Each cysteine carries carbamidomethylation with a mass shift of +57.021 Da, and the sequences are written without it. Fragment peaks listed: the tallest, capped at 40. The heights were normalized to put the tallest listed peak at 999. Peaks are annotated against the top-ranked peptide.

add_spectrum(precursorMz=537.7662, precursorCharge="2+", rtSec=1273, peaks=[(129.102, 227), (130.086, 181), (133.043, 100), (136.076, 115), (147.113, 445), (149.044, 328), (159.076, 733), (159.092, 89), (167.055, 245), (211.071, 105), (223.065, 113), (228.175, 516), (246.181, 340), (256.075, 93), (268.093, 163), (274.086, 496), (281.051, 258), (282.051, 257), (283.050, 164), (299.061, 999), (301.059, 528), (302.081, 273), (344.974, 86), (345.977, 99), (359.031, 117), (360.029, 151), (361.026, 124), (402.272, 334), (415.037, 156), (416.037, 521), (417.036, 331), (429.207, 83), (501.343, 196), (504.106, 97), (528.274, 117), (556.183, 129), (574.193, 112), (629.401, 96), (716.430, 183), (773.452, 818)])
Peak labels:
mz,ion
147.113,y1
246.181,y2
402.272,y4
501.343,y5
629.401,y6
716.430,y7
773.452,y8
302.081,b2
574.193,b5
129.102,y1-H2O
130.086,y1-NH3
556.183,b5-H2O
274.086,a2
133.043,Imm-C(cam)
Call: (+26.02)-DCGSQVGVVK (0.90)
Modifications: an acetaldehyde adduct on the N-terminus | Theoretical neutral mass: 1073.5175 Da | Share of listed intensity explained: 37% | Bond coverage: 7 of 9 | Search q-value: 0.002 | Protein match: NPC intracellular cholesterol transporter 2 (NPC2, F7CIW5) | Observed mass: 1073.518 Da

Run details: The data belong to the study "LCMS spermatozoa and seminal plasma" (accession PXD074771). Taxonomy: Equus caballus. Sample conditions: material: spermatozoa (semen pellet). Digest: trypsin. Fragmentation by HCD; spectra measured on Q Exactive HF.